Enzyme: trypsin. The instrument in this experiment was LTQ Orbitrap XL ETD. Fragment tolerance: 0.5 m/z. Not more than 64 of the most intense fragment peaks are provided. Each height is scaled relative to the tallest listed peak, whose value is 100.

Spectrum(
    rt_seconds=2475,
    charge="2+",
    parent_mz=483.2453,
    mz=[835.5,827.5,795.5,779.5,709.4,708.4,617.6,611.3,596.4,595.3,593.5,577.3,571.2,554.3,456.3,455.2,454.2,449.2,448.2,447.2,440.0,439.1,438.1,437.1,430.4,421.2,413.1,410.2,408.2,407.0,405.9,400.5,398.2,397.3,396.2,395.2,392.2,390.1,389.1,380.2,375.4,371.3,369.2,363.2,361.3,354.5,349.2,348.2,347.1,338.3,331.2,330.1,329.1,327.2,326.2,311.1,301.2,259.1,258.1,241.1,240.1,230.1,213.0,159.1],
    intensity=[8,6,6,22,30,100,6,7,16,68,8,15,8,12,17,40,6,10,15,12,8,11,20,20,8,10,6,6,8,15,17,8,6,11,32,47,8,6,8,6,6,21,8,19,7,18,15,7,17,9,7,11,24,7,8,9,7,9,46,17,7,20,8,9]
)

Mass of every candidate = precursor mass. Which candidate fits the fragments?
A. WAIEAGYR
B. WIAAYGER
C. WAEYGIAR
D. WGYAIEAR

A. Ion types: b and y; matched: 10 for A, 5 for B, 5 for C and 5 for D.

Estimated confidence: confident
Peaks accounted for: 230.1 -> a2 | 240.1 -> b2-H2O | 258.1 -> b2 | 338.3 -> y2 | 371.3 -> b3 | 395.2 -> y3 | 571.2 -> b5 | 595.3 -> y5 | 596.4 -> y5 iso1 | 708.4 -> y6 | 709.4 -> y6 iso1 | 779.5 -> y7